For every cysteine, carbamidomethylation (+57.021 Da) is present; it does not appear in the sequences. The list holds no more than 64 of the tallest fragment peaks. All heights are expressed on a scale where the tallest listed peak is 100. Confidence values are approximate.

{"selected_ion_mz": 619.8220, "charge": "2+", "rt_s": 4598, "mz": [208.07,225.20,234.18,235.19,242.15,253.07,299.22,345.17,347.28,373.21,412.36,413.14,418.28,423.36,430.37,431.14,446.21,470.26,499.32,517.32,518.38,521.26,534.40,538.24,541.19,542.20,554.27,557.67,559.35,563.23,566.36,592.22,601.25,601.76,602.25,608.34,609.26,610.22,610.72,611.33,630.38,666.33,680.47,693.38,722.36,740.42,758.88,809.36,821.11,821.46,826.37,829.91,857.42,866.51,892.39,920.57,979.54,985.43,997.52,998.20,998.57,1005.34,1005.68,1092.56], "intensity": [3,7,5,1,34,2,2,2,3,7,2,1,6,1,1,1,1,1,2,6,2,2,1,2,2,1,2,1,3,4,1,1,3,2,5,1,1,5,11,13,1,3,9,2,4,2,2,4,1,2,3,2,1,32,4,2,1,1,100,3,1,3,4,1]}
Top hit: LQMGEYVALSK - 99%
Chemical formula: C55H91N13O17S
Theoretical neutral mass: 1237.6377 Da
Cleavages seen: 9 of 10
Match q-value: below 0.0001
Source protein: AMP-dependent synthetase/ligase domain-containing protein (AB1Y20_002949, A0AB34JAL9)
Protein's organism: Prymnesium parvum
Annotated peaks:
- y2, 234.18
- y3, 347.28
- y4, 418.28
- y5, 517.32
- y6, 680.47
- y7, 809.36
- y8, 866.51
- y9, 997.52
- y10²⁺, 563.23
- b2, 242.15
- b3, 373.21
- b5, 559.35
- b6, 722.36
- b7, 821.46
- b8, 892.39
- b9, 1005.68
- b2-NH3, 225.20
- parent-H2O²⁺, 610.72
- y5 M+1, 518.38

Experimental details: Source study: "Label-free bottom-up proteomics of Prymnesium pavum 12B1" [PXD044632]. Species: Prymnesium parvum. Recorded for this sample: strain: 12B1; material: lyophilized cell pellet; extract: tryptic peptides (urea/SDS lysate). Enzymatic digestion was performed using trypsin. Acquired on Orbitrap Fusion with CID. MS2 resolution: low (0.5 m/z tolerance).